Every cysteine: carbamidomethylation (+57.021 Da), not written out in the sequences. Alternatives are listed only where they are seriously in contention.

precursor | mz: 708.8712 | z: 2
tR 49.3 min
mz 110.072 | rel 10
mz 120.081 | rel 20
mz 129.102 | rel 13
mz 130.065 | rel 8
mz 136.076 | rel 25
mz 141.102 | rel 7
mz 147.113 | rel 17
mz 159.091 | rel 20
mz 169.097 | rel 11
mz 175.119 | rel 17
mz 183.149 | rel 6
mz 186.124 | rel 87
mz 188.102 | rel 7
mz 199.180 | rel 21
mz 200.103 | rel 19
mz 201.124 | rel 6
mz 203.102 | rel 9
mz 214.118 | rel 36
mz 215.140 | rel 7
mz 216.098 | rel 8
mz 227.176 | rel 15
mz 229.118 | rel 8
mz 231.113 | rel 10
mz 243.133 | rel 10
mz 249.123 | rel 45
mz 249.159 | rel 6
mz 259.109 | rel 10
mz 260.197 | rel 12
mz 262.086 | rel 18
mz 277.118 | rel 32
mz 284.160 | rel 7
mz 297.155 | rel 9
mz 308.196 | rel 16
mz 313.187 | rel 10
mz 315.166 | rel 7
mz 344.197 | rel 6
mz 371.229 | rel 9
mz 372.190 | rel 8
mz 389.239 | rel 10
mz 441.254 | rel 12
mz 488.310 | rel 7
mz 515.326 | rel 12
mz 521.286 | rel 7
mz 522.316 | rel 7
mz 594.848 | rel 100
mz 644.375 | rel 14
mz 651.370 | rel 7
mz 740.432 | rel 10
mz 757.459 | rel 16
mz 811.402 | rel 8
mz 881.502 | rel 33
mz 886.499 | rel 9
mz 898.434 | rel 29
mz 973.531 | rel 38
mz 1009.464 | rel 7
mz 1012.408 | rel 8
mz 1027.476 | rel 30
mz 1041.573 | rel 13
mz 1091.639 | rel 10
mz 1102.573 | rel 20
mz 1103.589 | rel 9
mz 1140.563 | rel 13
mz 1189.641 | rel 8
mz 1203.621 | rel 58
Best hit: NVTESEIEQLVR
Posterior probability: 0.99
PTMs: none; Molecular formula: C59H101N17O23; Calculated mass: 1415.7256 Da; Precursor error: +1.6 ppm; Bond coverage: 8 of 11; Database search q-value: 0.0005; From protein: Firefly luciferase (PSYICH_LOCUS1123, A0A9P0G7H3); Neutral mass: 1415.728 Da; Order not shown by the fragments: N1-V2, Q9-V11
Peak identities:
mz,ion
175.119,y1
186.124,a2
214.118,b2
297.155,b3-H2O
315.166,b3
515.326,y4
644.375,y5
740.432,y6-NH3
757.459,y6
886.499,y7
973.531,y8
1102.573,y9
1203.621,y10
Another precursor seems to contribute: EFIESCYVELK (2+, m/z 708.84): y1 147.113, y2 260.197, b2 277.118, y3 389.239, y4 488.310, y5 651.370, y6 811.402, y7 898.434, y8 1027.476, y9 1140.563

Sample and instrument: The sample comes from Psylliodes chrysocephalus. Sample conditions: material: whole body, adult females (pool of 4). The proteins had been digested by trypsin. The fragmentation method was HCD, and the measurements were made on Q Exactive.